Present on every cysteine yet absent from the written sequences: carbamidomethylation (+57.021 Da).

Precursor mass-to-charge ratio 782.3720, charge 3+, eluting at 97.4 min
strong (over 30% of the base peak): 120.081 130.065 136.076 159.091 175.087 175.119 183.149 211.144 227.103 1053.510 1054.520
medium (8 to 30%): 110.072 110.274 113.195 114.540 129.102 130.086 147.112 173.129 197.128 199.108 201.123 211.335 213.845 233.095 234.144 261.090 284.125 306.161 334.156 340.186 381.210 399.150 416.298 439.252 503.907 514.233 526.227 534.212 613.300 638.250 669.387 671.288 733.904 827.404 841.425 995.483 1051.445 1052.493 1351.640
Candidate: FWAHEHWGLADPADVMTFSK (prob. 0.99)
Precursor mass error: +8.8 ppm
Backbone bonds with an ion: 10 of 19
Protein: 4-aminobutyrate aminotransferase, mitochondrial (ABAT, A0ABI7WPM3)
Observed mass: 2344.094 Da
Explained peaks: 110.072 is imm. H; 120.081 is imm. F; 129.102 is y1-H2O; 130.086 is y1-NH3; 147.112 is y1; 159.091 is imm. W; 234.144 is y2; 306.161 is a2; 334.156 is b2; 381.210 is y3; 399.150 is int. DPAD; 514.233 is int. PADVM; 526.227 is b8 2+; 613.300 is y5; 671.288 is b5; 827.404 is y7; 995.483 is y9; 1051.445 is b8; 1351.640 is y13

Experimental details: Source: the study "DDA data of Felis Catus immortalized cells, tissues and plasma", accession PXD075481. The sample derives from Felis catus. Conditions of this sample: material: brain tissue; health: healthy. Peptides were produced with trypsin as the protease. The peptide ions were fragmented by HCD; the mass spectrometer was Q Exactive HF.